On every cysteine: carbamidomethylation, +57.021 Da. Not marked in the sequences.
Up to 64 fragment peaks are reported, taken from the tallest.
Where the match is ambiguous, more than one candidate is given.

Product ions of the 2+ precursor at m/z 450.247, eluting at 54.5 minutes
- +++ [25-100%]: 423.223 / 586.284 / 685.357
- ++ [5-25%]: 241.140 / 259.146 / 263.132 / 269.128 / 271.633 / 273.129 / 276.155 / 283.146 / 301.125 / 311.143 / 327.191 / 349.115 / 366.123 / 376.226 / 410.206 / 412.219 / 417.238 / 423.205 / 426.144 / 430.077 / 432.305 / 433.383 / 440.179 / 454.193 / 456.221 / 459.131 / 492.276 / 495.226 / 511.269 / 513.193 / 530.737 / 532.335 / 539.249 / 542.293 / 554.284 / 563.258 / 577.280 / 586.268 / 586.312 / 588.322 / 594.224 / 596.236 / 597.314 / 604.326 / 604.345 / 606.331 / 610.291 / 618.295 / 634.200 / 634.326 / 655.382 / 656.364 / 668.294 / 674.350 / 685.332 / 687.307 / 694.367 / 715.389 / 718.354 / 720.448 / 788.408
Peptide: TIVYFEK (99%)
Modifications: none; Formula: C44H66N8O12; Calculated monoisotopic mass: 898.4800 Da; Matched intensity: 39%; Backbone bonds with an ion: 4 of 6; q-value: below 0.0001; Order not fixed by the main ion series: T1-I2, E6-K7
Annotated peaks: y2 at 276.16; int. IVY at 376.23; int. VYF at 410.21; y3 at 423.22; int. YFE at 440.18; int. VYFE at 539.25; y4 at 586.28; b5-H2O at 606.33; y5 at 685.36

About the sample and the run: Sample: Schizosaccharomyces pombe 927. The sample: material: mitochondria; extract: anti-cMyc immunoprecipitate. Protein digestion was performed with trypsin. These spectra were measured on timsTOF Pro.